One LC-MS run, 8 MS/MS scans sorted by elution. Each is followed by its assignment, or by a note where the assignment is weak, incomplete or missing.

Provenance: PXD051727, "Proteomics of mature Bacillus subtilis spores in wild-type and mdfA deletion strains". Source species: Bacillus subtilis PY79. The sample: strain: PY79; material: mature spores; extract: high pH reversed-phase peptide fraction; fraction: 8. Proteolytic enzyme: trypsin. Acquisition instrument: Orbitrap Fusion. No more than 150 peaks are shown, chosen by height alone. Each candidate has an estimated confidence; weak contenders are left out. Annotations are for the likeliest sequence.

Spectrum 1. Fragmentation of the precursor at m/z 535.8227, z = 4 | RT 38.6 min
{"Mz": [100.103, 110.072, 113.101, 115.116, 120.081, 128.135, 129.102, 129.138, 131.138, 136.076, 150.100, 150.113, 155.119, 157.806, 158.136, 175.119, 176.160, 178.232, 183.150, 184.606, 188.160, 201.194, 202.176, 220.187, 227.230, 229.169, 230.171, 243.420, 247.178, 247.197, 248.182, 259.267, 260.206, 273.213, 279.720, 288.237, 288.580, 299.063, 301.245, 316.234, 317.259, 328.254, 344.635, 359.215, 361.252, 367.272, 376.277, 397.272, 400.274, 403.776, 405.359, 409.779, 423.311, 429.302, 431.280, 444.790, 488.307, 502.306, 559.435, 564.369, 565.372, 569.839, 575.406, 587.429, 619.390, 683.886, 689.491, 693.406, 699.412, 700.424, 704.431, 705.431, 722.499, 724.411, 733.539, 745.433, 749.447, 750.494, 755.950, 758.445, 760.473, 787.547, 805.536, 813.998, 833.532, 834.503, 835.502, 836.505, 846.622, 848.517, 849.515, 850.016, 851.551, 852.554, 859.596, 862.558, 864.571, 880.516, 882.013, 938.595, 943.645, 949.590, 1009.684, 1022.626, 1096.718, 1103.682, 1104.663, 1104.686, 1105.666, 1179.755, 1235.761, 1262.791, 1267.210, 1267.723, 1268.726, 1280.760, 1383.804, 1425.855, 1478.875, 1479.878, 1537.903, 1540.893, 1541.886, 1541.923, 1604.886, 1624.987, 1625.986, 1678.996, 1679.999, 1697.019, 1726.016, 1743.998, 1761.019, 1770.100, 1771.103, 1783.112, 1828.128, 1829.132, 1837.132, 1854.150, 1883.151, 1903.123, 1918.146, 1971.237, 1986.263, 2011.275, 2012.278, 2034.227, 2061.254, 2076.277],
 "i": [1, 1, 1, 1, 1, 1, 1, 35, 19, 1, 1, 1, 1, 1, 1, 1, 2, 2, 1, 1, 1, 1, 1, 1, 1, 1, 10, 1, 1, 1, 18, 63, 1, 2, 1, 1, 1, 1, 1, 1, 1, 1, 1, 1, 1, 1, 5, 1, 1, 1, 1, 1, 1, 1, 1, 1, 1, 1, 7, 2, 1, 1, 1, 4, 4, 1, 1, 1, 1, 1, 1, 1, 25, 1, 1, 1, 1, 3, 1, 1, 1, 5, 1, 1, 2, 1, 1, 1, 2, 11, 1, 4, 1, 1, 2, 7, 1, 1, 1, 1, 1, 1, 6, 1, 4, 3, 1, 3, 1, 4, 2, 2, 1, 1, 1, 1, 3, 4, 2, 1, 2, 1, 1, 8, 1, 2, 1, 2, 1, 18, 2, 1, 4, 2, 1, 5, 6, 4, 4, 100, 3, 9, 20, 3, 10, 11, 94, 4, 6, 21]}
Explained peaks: 129.14: reporter | 722.50: a2 | 131.14: reporter | 230.17: whole tag | 559.44: a1 | 1009.68: y4 | 376.28: y1 | 1096.72: y5 | 1179.76: y6-CH4SO | 587.43: b1 | 750.49: b2 | 833.53: b3-CH4SO | 846.62: y3 | 136.08: imm. Y | 128.14: reporter | 367.27: y2^2 | 733.54: y2
Possible sequences:
1) (tmt)-K(tmt)YM(ox)M(ox)SYLK(tmt)K(tmt) [0.80]
2) other [0.20]

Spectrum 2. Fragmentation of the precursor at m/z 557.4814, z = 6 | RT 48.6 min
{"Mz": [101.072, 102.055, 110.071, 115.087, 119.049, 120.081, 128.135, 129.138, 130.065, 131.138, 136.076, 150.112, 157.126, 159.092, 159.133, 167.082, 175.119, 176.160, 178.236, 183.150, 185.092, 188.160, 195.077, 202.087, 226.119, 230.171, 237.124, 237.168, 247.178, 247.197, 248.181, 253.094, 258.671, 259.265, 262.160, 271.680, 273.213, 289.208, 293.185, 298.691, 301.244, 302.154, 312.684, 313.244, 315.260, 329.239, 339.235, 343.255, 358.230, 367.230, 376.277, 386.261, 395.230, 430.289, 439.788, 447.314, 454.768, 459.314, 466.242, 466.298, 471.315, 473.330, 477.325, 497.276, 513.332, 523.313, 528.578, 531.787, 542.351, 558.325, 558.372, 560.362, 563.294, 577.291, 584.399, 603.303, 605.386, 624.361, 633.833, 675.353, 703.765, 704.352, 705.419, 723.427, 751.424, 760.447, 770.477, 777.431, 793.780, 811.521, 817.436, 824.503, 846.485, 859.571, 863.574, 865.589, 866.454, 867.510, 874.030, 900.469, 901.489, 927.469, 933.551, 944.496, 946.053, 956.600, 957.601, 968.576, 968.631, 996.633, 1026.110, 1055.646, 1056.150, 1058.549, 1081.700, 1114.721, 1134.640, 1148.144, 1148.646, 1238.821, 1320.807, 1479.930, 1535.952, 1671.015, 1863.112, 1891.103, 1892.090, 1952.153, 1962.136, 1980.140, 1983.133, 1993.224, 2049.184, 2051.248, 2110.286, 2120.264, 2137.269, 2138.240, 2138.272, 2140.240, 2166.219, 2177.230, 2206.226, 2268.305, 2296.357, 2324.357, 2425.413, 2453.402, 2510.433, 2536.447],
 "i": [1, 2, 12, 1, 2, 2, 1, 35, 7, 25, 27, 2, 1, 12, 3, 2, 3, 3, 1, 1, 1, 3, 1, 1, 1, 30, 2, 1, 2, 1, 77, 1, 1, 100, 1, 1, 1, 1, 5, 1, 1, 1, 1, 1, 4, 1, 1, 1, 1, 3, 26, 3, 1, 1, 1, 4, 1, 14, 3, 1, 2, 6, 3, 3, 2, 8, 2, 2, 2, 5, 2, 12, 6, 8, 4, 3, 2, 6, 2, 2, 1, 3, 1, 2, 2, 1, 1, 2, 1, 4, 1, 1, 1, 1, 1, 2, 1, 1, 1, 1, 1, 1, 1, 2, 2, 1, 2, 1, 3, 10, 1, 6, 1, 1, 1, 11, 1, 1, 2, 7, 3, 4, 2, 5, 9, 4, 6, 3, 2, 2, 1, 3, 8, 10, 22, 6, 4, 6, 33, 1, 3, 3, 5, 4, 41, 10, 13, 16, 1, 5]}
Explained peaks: nothing assigned
Possible sequences: none found

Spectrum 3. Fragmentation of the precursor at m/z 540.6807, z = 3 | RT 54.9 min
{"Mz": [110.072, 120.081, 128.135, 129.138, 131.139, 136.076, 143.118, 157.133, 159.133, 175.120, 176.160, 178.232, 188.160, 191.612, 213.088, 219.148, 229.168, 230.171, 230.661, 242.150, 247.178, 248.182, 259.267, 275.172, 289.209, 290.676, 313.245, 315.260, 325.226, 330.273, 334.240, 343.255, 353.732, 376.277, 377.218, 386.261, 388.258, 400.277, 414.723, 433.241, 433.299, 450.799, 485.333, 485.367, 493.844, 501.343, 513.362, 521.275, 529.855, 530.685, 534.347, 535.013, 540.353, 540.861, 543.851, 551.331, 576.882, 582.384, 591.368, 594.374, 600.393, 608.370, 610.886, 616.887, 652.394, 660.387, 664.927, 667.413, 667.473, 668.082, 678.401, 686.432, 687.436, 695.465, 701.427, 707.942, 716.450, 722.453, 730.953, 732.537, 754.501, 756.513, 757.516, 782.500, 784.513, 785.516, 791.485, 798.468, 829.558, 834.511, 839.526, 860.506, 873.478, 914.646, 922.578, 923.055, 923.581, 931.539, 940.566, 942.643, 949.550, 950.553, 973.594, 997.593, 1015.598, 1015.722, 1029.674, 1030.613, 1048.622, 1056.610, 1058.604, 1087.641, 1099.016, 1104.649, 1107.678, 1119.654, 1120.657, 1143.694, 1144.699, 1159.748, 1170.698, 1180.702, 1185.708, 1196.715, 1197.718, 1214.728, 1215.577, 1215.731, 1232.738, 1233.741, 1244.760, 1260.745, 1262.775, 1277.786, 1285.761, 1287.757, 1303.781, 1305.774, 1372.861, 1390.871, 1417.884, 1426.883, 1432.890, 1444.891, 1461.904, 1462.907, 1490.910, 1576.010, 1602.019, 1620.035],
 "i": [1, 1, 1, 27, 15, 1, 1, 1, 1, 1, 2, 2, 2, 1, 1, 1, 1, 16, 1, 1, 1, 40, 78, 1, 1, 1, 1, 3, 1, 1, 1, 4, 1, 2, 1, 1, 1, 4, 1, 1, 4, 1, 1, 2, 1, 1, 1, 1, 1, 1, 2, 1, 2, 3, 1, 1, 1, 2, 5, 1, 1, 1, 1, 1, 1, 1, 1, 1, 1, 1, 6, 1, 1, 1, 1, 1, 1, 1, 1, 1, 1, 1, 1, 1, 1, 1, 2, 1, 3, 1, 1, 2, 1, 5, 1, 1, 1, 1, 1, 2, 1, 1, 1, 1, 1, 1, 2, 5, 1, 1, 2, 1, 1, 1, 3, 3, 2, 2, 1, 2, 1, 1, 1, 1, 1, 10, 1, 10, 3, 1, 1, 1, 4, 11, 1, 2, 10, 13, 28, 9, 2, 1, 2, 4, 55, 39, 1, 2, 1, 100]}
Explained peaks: nothing assigned
Possible sequences: no reliable match

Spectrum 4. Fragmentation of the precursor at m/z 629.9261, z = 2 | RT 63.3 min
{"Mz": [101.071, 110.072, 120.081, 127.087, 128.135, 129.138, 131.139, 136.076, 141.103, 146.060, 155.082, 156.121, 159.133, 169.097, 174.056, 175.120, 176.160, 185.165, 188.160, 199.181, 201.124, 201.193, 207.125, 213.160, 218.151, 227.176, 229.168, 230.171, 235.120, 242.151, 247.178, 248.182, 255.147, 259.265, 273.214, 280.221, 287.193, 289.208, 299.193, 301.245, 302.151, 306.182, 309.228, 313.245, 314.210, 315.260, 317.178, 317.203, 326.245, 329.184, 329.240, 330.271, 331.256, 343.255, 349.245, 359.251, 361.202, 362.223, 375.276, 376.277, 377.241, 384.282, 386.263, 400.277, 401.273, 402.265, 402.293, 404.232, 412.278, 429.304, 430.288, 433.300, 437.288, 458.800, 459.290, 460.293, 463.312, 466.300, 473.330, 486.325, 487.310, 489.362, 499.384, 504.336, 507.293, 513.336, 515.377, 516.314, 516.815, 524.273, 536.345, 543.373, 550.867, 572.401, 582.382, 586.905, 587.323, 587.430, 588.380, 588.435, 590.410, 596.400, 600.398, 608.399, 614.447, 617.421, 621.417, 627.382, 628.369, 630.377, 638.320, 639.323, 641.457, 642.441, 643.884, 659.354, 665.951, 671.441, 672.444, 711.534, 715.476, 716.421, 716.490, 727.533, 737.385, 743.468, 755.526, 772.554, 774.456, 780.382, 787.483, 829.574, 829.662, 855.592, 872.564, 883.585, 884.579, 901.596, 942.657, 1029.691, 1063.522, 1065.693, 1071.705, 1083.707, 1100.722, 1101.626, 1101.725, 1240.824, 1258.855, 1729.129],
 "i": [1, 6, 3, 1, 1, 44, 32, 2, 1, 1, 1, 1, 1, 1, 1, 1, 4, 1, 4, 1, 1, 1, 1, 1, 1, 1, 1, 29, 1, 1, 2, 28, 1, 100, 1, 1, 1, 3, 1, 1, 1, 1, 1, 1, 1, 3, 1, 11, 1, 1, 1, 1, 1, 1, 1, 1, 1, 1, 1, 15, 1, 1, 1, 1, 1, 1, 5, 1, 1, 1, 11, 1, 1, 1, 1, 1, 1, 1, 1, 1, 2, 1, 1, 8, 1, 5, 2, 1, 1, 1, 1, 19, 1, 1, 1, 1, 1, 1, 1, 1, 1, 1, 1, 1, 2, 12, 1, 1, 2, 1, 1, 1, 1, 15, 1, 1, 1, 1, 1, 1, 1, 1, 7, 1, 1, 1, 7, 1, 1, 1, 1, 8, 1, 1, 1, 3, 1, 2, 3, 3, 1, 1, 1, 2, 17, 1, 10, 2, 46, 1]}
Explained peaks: 1258.86: precursor | 129.14: reporter | 131.14: reporter | 230.17: whole tag | 543.37: b3 | 642.44: b4 | 376.28: y1 | 617.42: y3 | 317.20: b1 | 430.29: b2 | 504.34: y2 | 829.57: y5 | 755.53: b5 | 716.49: y4 | 402.29: a2 | 883.59: b6 | 289.21: a1 | 942.66: y6 | 487.31: y2-NH3 | 515.38: a3 | 614.45: a4 | 412.28: b2-H2O | 128.14: reporter | 600.40: y3-NH3 | 486.33: y2-H2O | 727.53: a5 | 359.25: y1-NH3 | 326.25: internal ILV | 101.07: imm. Q | 855.59: a6 | 621.42: precursor-NH3^2
Possible sequences:
1) (tmt)-SILVLQK(tmt) [0.95]
Molecular formula: C53[13C]8H109N11[15N]2O14 | Monoisotopic mass: 1257.8426 Da | Precursor error: -3.9 ppm | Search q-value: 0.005 | Order not shown by the fragments: none

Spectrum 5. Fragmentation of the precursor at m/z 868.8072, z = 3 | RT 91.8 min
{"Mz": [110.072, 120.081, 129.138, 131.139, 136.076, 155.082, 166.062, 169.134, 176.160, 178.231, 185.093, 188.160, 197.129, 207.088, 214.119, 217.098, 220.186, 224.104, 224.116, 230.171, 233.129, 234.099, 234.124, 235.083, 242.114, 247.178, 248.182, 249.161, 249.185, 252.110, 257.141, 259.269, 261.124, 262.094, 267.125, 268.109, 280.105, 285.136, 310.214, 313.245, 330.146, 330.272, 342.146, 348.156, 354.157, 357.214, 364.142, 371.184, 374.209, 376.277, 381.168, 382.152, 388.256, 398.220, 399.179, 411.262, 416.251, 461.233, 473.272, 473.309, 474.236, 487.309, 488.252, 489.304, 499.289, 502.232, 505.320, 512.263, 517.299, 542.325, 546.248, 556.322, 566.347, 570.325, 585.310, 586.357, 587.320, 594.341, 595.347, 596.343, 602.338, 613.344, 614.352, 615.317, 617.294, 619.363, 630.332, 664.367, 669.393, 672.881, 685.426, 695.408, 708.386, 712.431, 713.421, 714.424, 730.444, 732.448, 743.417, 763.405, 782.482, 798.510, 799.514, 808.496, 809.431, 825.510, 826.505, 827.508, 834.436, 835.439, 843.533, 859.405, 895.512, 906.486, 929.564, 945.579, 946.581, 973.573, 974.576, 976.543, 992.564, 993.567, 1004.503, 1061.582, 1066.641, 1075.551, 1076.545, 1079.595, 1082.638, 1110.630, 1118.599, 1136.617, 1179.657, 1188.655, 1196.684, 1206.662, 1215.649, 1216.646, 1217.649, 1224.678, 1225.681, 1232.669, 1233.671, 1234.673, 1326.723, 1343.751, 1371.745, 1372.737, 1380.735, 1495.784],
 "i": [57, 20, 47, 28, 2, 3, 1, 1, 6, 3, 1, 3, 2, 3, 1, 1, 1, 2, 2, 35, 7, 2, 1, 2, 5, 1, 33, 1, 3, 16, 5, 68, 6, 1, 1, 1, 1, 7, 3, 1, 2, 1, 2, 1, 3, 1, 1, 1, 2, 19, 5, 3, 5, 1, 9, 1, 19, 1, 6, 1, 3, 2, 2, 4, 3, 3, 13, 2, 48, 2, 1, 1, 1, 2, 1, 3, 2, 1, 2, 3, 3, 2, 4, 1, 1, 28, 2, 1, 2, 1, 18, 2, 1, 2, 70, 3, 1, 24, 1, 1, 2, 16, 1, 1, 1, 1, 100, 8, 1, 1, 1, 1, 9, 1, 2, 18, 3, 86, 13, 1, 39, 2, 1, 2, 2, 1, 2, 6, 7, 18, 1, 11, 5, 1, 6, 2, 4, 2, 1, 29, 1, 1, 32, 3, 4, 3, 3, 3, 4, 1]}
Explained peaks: 826.51: b5 | 973.57: b6 | 713.42: b4 | 110.07: imm. H | 517.30: b2 | 129.14: reporter | 992.56: y6 | 230.17: whole tag | 1233.67: y9 | 1224.68: b8 | 131.14: reporter | 619.36: y3 | 732.45: y4 | 120.08: imm. F | 376.28: y1 | 416.25: b1 | 1110.63: b7 | 945.58: a6 | 685.43: a4 | 252.11: internal HN | 798.51: a5 | 974.58: b6 isotope | 505.32: y2 | 1136.62: y8 | 895.51: y5 | 399.18: internal FHN | 827.51: b5 isotope | 233.13: internal PY-CO | 285.14: internal FH | 1082.64: a7 | 1196.68: a8 | 1079.60: y7 | 261.12: internal PY | 388.26: a1 | 242.11: internal PGS | 257.14: internal FH-CO | 489.30: a2 | 1380.74: y10 | 614.35: b3 | 499.29: b2-H2O | 602.34: y3-NH3 | 1372.74: b9 isotope | 1234.67: y9 isotope | 586.36: a3 | 1343.75: a9 | 714.42: b4 isotope | 596.34: b3-H2O | 155.08: internal PG | 1371.75: b9 | 946.58: a6 isotope | 502.23: internal PGSPY | 310.21: internal PVL | 374.21: internal PYL | 136.08: imm. Y | 487.31: y2-H2O | 330.15: internal SPY-H2O | 993.57: y6 isotope | 224.10: internal PGS-H2O | 488.25: internal PYLN | 224.12: internal HN-CO | 1061.58: y7-H2O | 197.13: internal PV | 695.41: b4-H2O | 1206.66: b8-H2O | 512.26: internal LFHN | 708.39: internal PVLFHN | 348.16: internal SPY | 594.34: internal PVLFH | 169.13: internal PV-CO | 398.22: internal LFH | 615.32: internal PGSPYL | 546.25: internal FHNF | 411.26: internal TPVL | 1118.60: y8-H2O | 185.09: internal SP | 1225.68: b8 isotope | 808.50: b5-H2O | 617.29: internal PYLNE | 799.51: a5 isotope
Possible sequences:
1) (tmt)-WTPVLFHNFPGSPYLNEK(tmt) [0.99]
Molecular formula: C120[13C]8H184N26[15N]2O30 | Monoisotopic mass: 2603.3942 Da | Precursor error: +2.1 ppm | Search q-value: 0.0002 | Order not shown by the fragments: none

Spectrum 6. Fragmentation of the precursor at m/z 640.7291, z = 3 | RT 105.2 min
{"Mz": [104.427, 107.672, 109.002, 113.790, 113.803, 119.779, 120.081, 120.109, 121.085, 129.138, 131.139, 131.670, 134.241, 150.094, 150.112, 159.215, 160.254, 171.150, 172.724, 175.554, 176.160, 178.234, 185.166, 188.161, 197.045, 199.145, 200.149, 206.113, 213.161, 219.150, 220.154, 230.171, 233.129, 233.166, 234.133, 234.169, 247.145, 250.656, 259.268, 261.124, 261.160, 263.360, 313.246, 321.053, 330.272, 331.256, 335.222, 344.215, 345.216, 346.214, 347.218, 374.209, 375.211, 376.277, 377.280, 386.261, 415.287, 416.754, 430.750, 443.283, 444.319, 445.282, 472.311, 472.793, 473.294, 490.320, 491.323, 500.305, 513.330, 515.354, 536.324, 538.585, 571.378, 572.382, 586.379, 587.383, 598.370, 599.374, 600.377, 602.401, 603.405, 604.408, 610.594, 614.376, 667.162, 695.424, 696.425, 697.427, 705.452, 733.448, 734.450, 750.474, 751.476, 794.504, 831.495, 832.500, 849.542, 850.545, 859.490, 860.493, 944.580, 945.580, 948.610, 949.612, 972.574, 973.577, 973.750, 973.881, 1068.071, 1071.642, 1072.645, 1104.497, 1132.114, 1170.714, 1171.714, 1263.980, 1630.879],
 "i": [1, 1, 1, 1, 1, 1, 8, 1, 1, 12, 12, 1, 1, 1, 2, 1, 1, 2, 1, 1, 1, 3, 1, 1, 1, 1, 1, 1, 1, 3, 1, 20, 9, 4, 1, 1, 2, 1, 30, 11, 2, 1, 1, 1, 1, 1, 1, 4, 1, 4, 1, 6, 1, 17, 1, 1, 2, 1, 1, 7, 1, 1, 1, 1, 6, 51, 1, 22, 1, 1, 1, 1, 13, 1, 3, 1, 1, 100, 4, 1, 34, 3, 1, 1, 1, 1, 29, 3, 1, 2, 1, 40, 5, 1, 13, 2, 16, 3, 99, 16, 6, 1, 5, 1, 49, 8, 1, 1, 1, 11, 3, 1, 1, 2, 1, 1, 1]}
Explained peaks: 599.37: b4 | 859.49: b6 | 490.32: y2 | 972.57: b7 | 750.47: y4 | 603.41: y3 | 696.43: b5 | 500.31: b3 | 230.17: whole tag | 376.28: y1 | 860.49: b6 isotope | 849.54: y5 | 571.38: a4 | 831.50: a6 | 131.14: reporter | 129.14: reporter | 261.12: internal PY | 1071.64: b8 | 233.13: internal PY-CO | 120.08: imm. F | 973.58: b7 isotope | 443.28: b2 | 944.58: a7 | 374.21: internal PYI | 473.29: y2-NH3 | 948.61: y6 | 751.48: y4 isotope | 346.21: internal VVF | 600.38: b4 isotope | 233.17: internal FL-CO | 344.22: b1 | 219.15: internal VF-CO | 850.55: y5 isotope | 1072.65: b8 isotope | 604.41: y3 isotope | 697.43: b5 isotope | 586.38: y3-NH3 | 733.45: y4-NH3 | 247.15: internal VF | 171.15: internal VV-CO | 1170.71: b9 | 832.50: a6 isotope | 261.16: internal FL | 415.29: a2 | 949.61: y6 isotope | 199.15: internal VV | 185.17: internal IV-CO | 472.31: a3 | 213.16: internal IV | 234.17: internal FL-CO isotope | 734.45: y4-NH3 isotope | 375.21: internal PYI isotope | 491.32: y2 isotope | 220.15: internal VF-CO isotope | 200.15: internal VV isotope | 587.38: y3-NH3 isotope | 234.13: internal PY-CO isotope | 945.58: a7 isotope | 347.22: internal VVF isotope | 572.38: a4 isotope | 1171.71: b9 isotope | 377.28: y1 isotope | 121.09: imm. F isotope | 345.22: b1 isotope
Possible sequences:
1) (tmt)-NVGVPYIVVFLNK(tmt) [0.99]
Molecular formula: C87[13C]8H152N18[15N]2O21 | Monoisotopic mass: 1919.1650 Da | Precursor error: +0.2 ppm | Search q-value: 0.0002 | Order not shown by the fragments: none

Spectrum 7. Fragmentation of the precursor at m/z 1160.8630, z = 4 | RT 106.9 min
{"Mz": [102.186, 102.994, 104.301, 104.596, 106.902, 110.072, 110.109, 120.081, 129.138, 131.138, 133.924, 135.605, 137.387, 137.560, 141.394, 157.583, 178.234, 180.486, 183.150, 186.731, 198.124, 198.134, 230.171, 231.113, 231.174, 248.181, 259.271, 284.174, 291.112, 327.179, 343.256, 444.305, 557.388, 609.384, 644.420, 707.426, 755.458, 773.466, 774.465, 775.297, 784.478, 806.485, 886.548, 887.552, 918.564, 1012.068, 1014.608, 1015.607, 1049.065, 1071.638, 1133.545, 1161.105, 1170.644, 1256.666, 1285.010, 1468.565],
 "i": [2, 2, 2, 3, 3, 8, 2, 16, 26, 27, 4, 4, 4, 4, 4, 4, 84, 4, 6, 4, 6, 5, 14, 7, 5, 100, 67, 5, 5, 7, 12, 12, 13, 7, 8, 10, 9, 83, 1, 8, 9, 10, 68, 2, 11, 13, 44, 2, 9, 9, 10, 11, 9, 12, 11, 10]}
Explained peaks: nothing assigned
Possible sequences: unassigned

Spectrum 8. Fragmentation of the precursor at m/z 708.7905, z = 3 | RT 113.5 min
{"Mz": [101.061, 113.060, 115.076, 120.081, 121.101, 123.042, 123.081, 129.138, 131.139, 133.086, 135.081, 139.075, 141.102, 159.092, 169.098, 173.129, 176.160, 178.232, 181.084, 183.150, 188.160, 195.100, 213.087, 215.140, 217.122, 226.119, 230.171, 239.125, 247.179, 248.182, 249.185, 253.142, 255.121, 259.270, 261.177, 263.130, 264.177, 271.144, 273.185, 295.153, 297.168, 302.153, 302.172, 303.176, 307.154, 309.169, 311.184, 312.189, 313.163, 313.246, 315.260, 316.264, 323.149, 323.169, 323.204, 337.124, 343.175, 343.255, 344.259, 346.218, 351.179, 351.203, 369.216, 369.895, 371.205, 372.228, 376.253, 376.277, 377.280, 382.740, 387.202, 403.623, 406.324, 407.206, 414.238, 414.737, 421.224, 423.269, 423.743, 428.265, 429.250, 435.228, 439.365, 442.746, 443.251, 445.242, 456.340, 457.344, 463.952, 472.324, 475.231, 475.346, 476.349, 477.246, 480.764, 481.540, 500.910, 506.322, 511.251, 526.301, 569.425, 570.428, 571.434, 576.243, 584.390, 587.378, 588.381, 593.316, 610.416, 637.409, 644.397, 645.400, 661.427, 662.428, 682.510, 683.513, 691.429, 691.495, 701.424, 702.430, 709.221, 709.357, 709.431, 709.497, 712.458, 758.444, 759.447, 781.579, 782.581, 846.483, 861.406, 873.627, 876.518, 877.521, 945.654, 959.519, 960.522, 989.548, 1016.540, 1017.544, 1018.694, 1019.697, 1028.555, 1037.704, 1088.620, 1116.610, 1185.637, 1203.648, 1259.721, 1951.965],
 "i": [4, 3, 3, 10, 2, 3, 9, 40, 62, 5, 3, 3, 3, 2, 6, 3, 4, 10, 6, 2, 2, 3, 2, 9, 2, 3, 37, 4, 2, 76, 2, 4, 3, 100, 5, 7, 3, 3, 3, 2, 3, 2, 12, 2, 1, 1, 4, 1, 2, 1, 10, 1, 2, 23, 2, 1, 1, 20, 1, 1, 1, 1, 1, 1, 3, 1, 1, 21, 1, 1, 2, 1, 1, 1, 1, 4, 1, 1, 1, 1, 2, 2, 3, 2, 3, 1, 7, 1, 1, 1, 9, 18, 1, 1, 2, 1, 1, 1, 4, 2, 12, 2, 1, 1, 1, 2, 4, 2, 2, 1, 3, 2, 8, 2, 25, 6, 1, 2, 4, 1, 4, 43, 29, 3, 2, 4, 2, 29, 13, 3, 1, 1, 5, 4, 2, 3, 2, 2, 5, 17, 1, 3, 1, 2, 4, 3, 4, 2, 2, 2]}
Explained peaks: 131.14: reporter | 129.14: reporter | 230.17: whole tag | 781.58: b5 | 682.51: b4 | 376.28: y1 | 343.26: b1 | 475.35: y2 | 782.58: b5 isotope | 569.43: b3 | 315.26: a1 | 661.43: y3 | 456.34: b2 | 683.51: b4 isotope | 876.52: y5 | 877.52: y5 isotope | 644.40: y3-NH3 | 662.43: y3 isotope | 159.09: imm. W | 570.43: b3 isotope | 645.40: y3-NH3 isotope | 1018.69: b8-H2O | 377.28: y1 isotope | 369.22: internal PASL | 457.34: b2 isotope | 476.35: y2 isotope | 316.26: a1 isotope | 571.43: b3 2nd isotope | 344.26: b1 isotope
Possible sequences:
1) (tmt)-ILILVPASLVSQWVK(tmt) [0.99]
Molecular formula: C97[13C]8H176N20[15N]2O23 | Monoisotopic mass: 2123.3488 Da | Precursor error: +0.4 ppm | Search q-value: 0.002 | Order not shown by the fragments: P6-V10, S11-Q12